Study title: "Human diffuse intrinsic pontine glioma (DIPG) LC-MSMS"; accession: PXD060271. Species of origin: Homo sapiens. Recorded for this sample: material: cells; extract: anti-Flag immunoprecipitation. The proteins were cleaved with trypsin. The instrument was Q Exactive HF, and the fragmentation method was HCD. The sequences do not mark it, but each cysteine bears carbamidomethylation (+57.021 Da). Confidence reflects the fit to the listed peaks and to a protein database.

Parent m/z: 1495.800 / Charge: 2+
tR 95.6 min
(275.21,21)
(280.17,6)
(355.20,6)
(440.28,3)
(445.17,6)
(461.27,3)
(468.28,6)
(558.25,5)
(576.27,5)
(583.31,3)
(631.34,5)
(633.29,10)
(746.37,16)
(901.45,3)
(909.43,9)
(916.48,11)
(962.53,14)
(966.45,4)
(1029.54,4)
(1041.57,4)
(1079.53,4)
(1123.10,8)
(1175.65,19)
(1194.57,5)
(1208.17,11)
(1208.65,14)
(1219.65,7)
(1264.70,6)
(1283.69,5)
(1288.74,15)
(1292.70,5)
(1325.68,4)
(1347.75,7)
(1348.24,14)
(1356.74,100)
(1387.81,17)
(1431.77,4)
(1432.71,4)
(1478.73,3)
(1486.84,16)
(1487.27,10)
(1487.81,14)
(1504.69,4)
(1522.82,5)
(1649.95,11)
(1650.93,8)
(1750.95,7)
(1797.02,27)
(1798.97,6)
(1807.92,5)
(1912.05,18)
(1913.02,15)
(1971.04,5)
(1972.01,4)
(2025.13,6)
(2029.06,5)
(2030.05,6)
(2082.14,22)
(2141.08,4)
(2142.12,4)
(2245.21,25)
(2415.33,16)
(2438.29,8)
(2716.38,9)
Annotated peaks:
m/z 275.21: y2
m/z 461.27: y4
m/z 962.53: y9
m/z 1175.65: y11
m/z 1288.74: y12
m/z 1387.81: y13
m/z 1649.95: y15
m/z 1797.02: y16
m/z 1912.05: y17
m/z 2025.13: y18
m/z 2082.14: y19
m/z 1041.57: y19²⁺
m/z 2245.21: y20
m/z 1123.10: y20²⁺
m/z 2415.33: y22
m/z 1208.17: y22²⁺
m/z 1264.70: y23²⁺
m/z 1356.74: y25²⁺
m/z 576.27: b5
m/z 633.29: b6
m/z 746.37: b7
m/z 909.43: b8
m/z 966.45: b9
m/z 1079.53: b10
m/z 1194.57: b11
m/z 1504.69: b13
m/z 2029.06: b18
m/z 2716.38: b25
m/z 1347.75: y25-H2O²⁺
m/z 1348.24: y25-NH3²⁺
m/z 445.17: b4-H2O
m/z 558.25: b5-H2O
m/z 1487.27: precursor-NH3²⁺
m/z 355.20: internal PSIG
m/z 468.28: internal PSIGI
m/z 631.34: internal PSIGIY
m/z 2030.05: b18 iso1
Shortlist:
- YDPSIGIYGLDFYVVLGRPGFSIADKK, probability 99%
Intensity explained: 73% | Protein's organism: Homo sapiens | Precursor neutral mass: 2989.585 Da